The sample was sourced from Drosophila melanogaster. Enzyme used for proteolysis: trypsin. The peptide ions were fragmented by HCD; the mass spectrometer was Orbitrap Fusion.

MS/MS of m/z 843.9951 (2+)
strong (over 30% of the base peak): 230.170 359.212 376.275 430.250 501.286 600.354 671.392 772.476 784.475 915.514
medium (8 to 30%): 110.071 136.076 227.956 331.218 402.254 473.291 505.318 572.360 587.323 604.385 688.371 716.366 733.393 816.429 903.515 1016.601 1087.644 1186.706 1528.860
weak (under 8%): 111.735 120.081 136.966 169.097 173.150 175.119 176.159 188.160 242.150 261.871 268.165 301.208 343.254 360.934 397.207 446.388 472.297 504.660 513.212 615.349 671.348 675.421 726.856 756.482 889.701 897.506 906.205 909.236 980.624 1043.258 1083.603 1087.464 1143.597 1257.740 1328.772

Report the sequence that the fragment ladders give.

Precursor: m/z 843.9951; charge: 2+; neutral mass: 1685.976 Da.

Starting from water plus a proton (19.018), the y series reads from the C-terminus:
y1 376.275: +357.257 = K(+229.16)
y2 505.318: +129.043 = E
y3 604.385: +99.067 = V
y4 675.421: +71.036 = A
y5 772.476: +97.055 = P
y6 903.515: +131.039 = M
y7 1016.601: +113.086 = L/I
y8 1087.644: +71.043 = A
y9 1186.706: +99.062 = V
y10 1257.740: +71.034 = A
y11 1328.772: +71.032 = A
Delta (MH+ - last y): 358.21 = E with the terminal +229.16

Series: b; read from: N-terminus; start: a proton (1.007):
b1 359.212: +358.205 = E with the terminal +229.16
b2 430.250: +71.038 = A
b3 501.286: +71.036 = A
b4 600.354: +99.068 = V
b5 671.392: +71.038 = A
b6 784.475: +113.083 = L/I
b7 915.514: +131.039 = M
b9 1083.603: +168.089 = a gap consistent with A + P
Last b ion to whole peptide (MH+, less water): 585.37 = a gap of unknown composition

Match = [TMT6plex]-EAAVALMPAVEK[TMT6plex], mass (calc.) = 1685.979 Da. These steps cannot tell L from I.

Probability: 0.99
Peak labels: 169.10 = int(PA); 230.17 = intact tag; 242.15 = int(AAV); 268.17 = int(PAV); 331.22 = a1; 359.21 = b1; 376.28 = y1; 397.21 = int(PAVE); 402.25 = a2; 430.25 = b2; 473.29 = a3; 501.29 = b3; 505.32 = y2; 572.36 = a4; 600.35 = b4; 604.39 = y3; 671.39 = b5; 675.42 = y4; 756.48 = a6; 772.48 = y5; 784.48 = b6; 897.51 = b7-H2O; 903.52 = y6; 915.51 = b7; 1016.60 = y7; 1083.60 = b9; 1087.64 = y8; 1186.71 = y9; 1257.74 = y10; 1328.77 = y11